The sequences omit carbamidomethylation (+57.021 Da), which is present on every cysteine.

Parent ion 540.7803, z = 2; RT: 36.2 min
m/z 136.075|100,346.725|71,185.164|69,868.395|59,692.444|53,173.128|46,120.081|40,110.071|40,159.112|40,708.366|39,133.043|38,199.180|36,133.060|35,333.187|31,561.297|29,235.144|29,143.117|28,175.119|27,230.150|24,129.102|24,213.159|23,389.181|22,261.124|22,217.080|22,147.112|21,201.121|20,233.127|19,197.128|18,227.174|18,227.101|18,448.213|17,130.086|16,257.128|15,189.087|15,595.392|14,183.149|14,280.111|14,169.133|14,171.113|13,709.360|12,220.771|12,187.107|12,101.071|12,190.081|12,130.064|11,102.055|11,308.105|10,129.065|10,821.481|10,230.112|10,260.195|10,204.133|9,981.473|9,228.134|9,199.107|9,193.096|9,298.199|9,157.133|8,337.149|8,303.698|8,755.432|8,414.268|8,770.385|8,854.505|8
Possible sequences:
1) VLCFLDTGR	0.99
PTMs: only the fixed ones
Monoisotopic mass: 1079.5434 Da
Precursor mass error: +2.5 ppm
Bond coverage: 7 of 8
Precursor neutral mass: 1079.546 Da
Explained peaks:
Imm-F 120.081
Imm-C(cam) 133.043
y1 175.119
a2 185.164
b2 213.159
y3 333.187
y4 448.213
y5 561.297
y6 708.366
y7 868.395
y8 981.473

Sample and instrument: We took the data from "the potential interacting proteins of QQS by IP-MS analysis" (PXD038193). Origin (species): Arabidopsis thaliana. The enzyme used for digestion was trypsin. Tandem mass spectra were obtained on LTQ by means of HCD fragmentation.